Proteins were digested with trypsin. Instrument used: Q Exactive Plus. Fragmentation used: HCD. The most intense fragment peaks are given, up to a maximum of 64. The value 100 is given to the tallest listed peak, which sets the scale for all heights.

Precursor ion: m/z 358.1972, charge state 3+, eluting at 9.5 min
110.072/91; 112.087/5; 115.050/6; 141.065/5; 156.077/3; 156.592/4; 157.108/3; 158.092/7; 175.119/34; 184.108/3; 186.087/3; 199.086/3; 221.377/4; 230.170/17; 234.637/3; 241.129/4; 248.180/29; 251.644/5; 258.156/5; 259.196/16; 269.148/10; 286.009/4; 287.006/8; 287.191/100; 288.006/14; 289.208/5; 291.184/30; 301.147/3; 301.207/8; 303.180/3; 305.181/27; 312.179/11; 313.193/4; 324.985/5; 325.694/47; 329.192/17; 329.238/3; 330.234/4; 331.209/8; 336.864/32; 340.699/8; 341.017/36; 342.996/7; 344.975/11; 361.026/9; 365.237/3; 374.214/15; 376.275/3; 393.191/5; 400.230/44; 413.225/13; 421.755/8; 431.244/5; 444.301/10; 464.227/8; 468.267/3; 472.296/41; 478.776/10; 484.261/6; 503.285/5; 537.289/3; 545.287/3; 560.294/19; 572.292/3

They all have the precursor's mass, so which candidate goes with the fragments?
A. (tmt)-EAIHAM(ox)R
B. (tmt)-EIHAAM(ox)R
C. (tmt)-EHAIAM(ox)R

Candidate B. Matched b and y ions: 3 for A, 7 for B and 3 for C.

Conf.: probable, 90%
Matched peaks: imm H 110.07, y4-CH4SO 400.23, b2 472.30, y1 175.12, parent-CH4SO 3+ 336.86, b3 2+ 305.18, y3-CH4SO 329.19, whole tag 230.17, a2 444.30, y5-CH4SO 2+ 269.15, y4 464.23, b4 2+ 340.70, y1-NH3 158.09, y3 393.19, imm R-NH3 112.09, y2-CH4SO 258.16, y5 2+ 301.15, y1-H2O 157.11, y5-CH4SO 537.29